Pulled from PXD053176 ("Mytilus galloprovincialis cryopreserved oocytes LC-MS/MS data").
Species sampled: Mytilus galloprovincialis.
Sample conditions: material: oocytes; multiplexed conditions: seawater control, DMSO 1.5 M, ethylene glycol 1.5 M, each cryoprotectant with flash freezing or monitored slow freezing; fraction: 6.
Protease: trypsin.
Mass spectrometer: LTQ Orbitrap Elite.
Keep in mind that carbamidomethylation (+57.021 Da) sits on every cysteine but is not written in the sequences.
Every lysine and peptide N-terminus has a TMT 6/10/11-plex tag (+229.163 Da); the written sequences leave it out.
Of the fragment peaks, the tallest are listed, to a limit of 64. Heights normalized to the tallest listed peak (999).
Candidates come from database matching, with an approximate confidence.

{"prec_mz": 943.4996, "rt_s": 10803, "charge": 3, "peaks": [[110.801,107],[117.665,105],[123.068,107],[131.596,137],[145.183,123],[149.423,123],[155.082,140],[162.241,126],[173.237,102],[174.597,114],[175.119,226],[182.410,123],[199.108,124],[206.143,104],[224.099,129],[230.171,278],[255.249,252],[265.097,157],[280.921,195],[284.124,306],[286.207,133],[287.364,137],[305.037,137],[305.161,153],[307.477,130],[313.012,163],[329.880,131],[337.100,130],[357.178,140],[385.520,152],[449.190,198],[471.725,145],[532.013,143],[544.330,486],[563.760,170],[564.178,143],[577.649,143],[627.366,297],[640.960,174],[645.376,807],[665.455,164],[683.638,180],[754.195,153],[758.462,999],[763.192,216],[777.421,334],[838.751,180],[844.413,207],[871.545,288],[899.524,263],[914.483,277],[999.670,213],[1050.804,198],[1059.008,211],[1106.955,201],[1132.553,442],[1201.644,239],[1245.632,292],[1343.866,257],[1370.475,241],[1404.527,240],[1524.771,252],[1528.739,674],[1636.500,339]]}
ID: NTVTLLTGDGVGPELMSHVQEVFR, probability 90%
Chemical formula: C121[13C]4H203N32[15N]O39S
Calculated mass: 2827.4741 Da
Intensity explained: 44%
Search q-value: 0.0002
Ions assigned:
175.119  y1
230.171  tag ion
284.124  int GPE
305.161  y2-NH3
357.178  int VQE
544.330  b3
627.366  b4-H2O
645.376  b4
758.462  b5
777.421  y6
871.545  b6
914.483  y7
1132.553  y9
1201.644  b10
1245.632  y10
1528.739  y13